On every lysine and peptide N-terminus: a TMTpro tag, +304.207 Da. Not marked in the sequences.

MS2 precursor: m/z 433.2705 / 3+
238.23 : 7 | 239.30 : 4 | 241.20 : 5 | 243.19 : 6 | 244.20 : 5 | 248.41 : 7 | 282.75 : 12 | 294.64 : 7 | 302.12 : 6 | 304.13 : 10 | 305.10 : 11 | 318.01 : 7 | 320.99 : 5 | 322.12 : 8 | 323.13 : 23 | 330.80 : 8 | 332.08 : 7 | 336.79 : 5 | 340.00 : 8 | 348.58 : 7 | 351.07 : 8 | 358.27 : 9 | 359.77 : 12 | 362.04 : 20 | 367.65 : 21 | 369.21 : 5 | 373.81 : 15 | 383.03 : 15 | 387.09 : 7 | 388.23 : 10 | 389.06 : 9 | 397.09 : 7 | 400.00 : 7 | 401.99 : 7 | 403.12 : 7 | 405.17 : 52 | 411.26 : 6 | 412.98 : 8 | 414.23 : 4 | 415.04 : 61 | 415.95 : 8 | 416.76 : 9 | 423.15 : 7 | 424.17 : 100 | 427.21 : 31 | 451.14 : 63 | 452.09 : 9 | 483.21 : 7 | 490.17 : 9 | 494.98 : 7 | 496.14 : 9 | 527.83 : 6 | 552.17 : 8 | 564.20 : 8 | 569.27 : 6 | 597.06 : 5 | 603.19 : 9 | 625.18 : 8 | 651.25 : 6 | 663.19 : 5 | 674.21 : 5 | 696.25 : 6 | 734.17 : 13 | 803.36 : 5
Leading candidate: GDSAVLK
Conf.: tentative
Alternatives: GDSAVIK (tentative)
These differ only by I and L, which have the same mass.
Neutral mass: 1296.790 Da
Fragment matches (first sequence): y_2^2 or b_3^2 at 282.75; b_1 at 362.04; y_4^2 or b_5^2 at 367.65; y_5^2 at 411.26; b_6-H2O^2 at 415.04; b_6^2 at 424.17; parent-H2O^3 at 427.21; y_1 at 451.14; y_1+i at 452.09; y_3 at 663.19; b_5 or y_4 at 734.17

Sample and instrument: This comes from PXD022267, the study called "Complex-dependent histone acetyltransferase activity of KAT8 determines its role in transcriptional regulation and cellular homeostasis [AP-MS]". Material from Homo sapiens was analysed. Sample conditions: strain: THP-1; material: cells, anti-FLAG immunoprecipitate; treatment: anti-FLAG pull-down; mixed bait: parental, FLAG-KANSL2, FLAG-KANSL3, FLAG-KAT8. Enzyme used for proteolysis: trypsin. Spectra from Orbitrap Fusion Lumos, fragmentation method CID. Fragment tolerance: 0.5 m/z.